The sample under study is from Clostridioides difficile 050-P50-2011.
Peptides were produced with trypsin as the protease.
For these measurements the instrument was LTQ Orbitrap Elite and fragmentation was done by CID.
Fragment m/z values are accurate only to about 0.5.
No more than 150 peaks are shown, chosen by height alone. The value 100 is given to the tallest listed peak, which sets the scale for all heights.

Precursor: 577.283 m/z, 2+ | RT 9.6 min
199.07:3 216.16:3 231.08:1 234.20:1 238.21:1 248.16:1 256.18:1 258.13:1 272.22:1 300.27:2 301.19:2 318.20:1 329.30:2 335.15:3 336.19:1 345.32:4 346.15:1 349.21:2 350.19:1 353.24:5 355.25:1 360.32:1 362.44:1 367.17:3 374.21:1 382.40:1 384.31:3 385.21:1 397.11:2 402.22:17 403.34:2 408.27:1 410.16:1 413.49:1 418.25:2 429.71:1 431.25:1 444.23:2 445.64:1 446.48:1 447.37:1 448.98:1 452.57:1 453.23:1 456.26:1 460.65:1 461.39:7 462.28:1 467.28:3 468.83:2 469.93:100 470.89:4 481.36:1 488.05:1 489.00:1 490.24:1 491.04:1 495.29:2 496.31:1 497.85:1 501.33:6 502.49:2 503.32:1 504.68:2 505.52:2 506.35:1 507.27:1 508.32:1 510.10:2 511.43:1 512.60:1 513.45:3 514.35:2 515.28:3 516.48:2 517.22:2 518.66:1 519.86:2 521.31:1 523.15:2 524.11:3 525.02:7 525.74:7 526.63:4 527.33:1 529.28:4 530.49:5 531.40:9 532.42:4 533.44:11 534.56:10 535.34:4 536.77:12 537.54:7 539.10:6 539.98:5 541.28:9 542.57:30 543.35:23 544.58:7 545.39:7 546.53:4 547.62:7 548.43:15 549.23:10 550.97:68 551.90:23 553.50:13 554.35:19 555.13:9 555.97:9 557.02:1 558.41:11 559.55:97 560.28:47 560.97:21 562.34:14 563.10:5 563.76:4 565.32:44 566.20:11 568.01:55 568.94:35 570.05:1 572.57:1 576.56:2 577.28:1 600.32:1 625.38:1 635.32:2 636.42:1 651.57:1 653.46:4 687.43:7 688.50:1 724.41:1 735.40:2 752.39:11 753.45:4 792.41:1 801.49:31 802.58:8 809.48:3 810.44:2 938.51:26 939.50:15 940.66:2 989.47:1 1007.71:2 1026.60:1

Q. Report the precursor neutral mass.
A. 1152.551 Da; that is (m/z − 1.00728) times 2.

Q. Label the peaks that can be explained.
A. 469.93 y9 2+, 568.01 p-H2O 2+, 565.32 b5-NH3, 801.49 y8, 938.51 y9, 554.35 y6-H2O or a5, 402.22 y4, 939.50 y9 isotope, 566.20 b5-NH3 isotope, 752.39 b7, 802.58 y8 isotope, 687.43 y7, 501.33 y5, 353.24 b3, 345.32 y3, 653.46 b6, 753.45 b7 isotope, 335.15 b3-H2O, 216.16 b2, 384.31 y4-H2O, 467.28 b4, 809.48 b8, 199.07 b2-NH3, 502.49 y5 isotope, 735.40 b7-NH3, 403.34 y4 isotope, 810.44 b8 isotope, 688.50 y7 isotope

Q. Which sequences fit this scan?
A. SQHNDAVGPTK - near certain, 99%

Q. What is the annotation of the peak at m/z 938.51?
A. That's y9 at m/z 938.51, in other words the last 9 residues (HNDAVGPTK), charge 1+.